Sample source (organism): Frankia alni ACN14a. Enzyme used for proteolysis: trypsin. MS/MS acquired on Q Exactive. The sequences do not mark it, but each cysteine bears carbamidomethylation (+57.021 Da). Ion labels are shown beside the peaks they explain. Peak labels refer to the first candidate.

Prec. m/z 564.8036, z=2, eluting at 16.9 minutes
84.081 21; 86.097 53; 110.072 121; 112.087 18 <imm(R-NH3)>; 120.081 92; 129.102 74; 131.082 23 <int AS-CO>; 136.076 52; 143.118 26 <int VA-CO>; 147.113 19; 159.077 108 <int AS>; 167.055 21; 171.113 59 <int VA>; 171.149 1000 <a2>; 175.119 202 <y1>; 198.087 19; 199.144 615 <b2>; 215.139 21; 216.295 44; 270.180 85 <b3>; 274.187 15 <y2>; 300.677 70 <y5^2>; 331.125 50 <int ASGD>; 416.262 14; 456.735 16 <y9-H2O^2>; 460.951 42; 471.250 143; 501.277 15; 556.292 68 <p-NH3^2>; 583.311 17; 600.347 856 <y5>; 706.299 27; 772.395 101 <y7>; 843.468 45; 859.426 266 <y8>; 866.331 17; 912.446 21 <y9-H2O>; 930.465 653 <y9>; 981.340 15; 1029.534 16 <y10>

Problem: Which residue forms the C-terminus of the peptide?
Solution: The residue is arginine (R).

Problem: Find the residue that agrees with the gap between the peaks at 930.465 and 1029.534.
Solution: Subtraction gives 99.069, which matches the residue mass of valine (V) (99.068).

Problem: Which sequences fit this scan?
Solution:
1. VVASGDPQTVR	secure, 99%

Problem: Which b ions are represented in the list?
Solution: b2 and b3.

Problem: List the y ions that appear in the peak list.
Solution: y1, y2, y5, y7, y8, y9 and y10.

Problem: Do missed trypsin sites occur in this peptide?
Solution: No site was missed.

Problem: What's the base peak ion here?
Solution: The ion at m/z 171.149 is a2, corresponding to the first 2 residues (VV), charge 1+, minus CO.